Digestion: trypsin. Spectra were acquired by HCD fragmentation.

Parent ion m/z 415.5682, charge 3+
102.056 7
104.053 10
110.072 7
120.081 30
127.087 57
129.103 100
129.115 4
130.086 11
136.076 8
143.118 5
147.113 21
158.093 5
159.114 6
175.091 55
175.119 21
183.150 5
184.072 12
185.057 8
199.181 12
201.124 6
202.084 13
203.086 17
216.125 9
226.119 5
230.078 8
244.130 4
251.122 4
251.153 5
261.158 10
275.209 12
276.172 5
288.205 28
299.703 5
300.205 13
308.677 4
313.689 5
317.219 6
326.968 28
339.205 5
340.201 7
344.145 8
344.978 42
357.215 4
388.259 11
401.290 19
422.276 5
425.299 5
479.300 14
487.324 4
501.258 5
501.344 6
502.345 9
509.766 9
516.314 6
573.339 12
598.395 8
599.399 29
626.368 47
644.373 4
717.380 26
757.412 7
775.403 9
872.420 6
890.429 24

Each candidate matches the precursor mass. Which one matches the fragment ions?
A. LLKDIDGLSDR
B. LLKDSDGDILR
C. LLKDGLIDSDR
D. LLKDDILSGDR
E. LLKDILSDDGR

B; LLKDSDGDILR.

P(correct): 0.99
Peak identities:
| m/z | ion |
|---|---|
| 129.12 | imm(R) |
| 158.09 | y1-NH3 |
| 175.12 | y1 |
| 199.18 | a2 |
| 288.21 | y2 |
| 401.29 | y3 |
| 501.26 | y9-NH3^2 |
| 509.77 | y9^2 |
| 516.31 | y4 |
| 573.34 | y5 |
| 775.40 | y7 |
| 872.42 | y8-H2O |
| 890.43 | y8 |
Another precursor seems to contribute: NDPIAGLK (2+), giving y1 147.11, b2 230.08, y3 317.22, y4 388.26, y5 501.34, y6 598.40